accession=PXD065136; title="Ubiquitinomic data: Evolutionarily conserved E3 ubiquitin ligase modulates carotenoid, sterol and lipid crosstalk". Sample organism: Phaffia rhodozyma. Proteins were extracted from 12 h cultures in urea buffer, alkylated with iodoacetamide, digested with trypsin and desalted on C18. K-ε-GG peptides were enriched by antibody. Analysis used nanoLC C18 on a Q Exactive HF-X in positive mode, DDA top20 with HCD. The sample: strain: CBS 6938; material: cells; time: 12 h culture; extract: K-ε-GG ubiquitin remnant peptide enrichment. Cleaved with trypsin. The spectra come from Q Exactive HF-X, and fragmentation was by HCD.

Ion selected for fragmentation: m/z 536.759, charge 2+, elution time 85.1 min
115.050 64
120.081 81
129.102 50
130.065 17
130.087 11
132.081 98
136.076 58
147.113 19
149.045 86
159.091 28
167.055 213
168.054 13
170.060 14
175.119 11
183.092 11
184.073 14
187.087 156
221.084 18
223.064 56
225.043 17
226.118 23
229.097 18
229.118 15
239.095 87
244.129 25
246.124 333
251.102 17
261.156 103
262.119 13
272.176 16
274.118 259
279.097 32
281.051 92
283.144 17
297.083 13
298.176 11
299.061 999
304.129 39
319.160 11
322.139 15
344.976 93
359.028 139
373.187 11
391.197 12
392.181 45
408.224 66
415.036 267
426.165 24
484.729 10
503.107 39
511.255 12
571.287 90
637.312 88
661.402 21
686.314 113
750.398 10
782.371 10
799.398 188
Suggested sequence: SWIDYFNK (very high, 99%)
Mods: none
Calculated mass: 1071.5025 Da
Explained intensity: 35%
Cleavages seen: 6 of 7
Protein: Cytochrome c oxidase, subunit VIb/COX12 (A0A0F7SQ68)
Position in protein: 60-67
Species: Phaffia rhodozyma
Neutral mass: 1071.503 Da
Marked peaks: immonium F at 120.081 | y1-H2O at 129.102 | y1-NH3 at 130.087 | immonium Y at 136.076 | y1 at 147.113 | immonium W at 159.091 | y2-NH3 at 244.129 | a2 at 246.124 | y2 at 261.156 | b2 at 274.118 | y3-NH3 at 391.197 | internal IDY at 392.181 | y3 at 408.224 | internal DYF at 426.165 | y7-NH3++ at 484.729 | y4 at 571.287 | y5 at 686.314 | y6-NH3 at 782.371 | y6 at 799.398